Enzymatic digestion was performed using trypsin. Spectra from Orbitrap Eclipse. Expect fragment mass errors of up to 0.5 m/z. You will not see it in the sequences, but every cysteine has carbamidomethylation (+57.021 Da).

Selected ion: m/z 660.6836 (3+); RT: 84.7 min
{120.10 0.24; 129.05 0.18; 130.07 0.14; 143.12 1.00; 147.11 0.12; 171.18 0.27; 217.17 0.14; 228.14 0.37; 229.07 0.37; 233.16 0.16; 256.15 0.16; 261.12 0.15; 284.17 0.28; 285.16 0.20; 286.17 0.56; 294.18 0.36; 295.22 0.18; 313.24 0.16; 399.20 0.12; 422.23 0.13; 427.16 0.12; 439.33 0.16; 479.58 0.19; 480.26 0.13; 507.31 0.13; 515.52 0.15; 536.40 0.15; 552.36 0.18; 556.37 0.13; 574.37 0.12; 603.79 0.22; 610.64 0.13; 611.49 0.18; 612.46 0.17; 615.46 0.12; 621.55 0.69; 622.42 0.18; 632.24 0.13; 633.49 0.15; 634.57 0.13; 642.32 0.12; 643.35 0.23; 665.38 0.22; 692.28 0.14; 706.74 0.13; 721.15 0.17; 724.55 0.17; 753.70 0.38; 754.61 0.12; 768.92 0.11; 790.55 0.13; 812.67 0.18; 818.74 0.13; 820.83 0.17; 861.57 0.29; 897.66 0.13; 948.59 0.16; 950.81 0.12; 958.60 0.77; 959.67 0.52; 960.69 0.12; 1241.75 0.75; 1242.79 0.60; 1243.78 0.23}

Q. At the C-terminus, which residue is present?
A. Lysine, K.

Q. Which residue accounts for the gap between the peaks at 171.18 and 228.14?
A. For a gap of 56.96, the match is glycine (G), with residue mass 57.02.

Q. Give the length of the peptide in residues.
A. Residue count: 18.

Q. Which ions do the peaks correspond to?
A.
| m/z | ion |
|---|---|
| 120.10 | Imm-F |
| 143.12 | a2+ |
| 147.11 | y1+ |
| 171.18 | b2+ |
| 228.14 | b3+ |
| 294.18 | y2+ |
| 552.36 | b6-NH3+ |
| 611.49 | y5+ |
| 621.55 | y10++ |
| 706.74 | y12++ |
| 724.55 | y6+ |
| 820.83 | y14++ |
| 861.57 | y7+ |
| 958.60 | y8+ |
| 959.67 | y8+ iso1 |
| 1241.75 | y10+ |
| 1242.79 | y10+ iso1 |

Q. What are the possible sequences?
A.
* GIGINNGLPWPHLTTDFK [99%]